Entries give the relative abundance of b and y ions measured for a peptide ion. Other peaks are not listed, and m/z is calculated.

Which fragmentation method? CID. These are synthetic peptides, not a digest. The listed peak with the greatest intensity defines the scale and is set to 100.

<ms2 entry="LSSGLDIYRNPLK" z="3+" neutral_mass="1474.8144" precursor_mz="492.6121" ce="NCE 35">
<mz_values>201.123 452.274 458.261 471.293 509.788 566.330 573.288 594.840 638.356 665.362 681.872</mz_values>
<intensity_values>11 7 1 1 3 2 1 8 100 2 60</intensity_values>
<assignment>"b2+" "y7++" "b5+" "y4+" "y8++" "y9++" "b6+" "y10++" "y11++" "b12++" "y12++"</assignment>
</ms2>

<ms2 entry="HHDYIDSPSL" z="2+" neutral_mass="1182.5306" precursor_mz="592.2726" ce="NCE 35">
<mz_values>219.134 275.125 316.187 390.152 403.219 434.683 483.209 518.246 526.725 553.215 631.330 666.299 781.326 794.393 868.358 909.420 1052.443</mz_values>
<intensity_values>7 8 90 4 42 3 32 63 90 14 10 44 55 3 100 2 3</intensity_values>
<assignment>"y2+" "b2+" "y3+" "b3+" "y4+" "b7++" "b8++" "y5+" "b9++" "b4+" "y6+" "b5+" "b6+" "y7+" "b7+" "y8+" "b9+"</assignment>
</ms2>

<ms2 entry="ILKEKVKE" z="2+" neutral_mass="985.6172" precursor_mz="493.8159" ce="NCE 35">
<mz_values>148.060 227.175 242.660 276.155 355.270 356.242 375.224 380.732 420.289 437.274 484.313 503.319 612.408 632.361 711.476 760.456 839.571 873.540</mz_values>
<intensity_values>1 16 5 4 3 2 9 60 100 46 13 12 2 36 12 68 7 10</intensity_values>
<assignment>"y1+" "b2+" "b4++" "y2+" "b3+" "b6++" "y3+" "y6++" "b7++" "y7++" "b4+" "y4+" "b5+" "y5+" "b6+" "y6+" "b7+" "y7+"</assignment>
</ms2>

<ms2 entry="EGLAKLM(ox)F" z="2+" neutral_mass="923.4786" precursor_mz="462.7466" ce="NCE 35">
<mz_values>166.086 187.071 250.147 277.654 300.155 313.122 369.715 371.193 380.207 426.206 499.287 554.301 625.338 738.422 759.407</mz_values>
<intensity_values>61 1 2 3 2 22 5 25 14 13 2 26 11 1 100</intensity_values>
<assignment>"y1+" "b2+" "b5++" "y4++" "b3+" "y2+" "y6++" "b4+" "b7++" "y3+" "b5+" "y4+" "y5+" "y6+" "b7+"</assignment>
</ms2>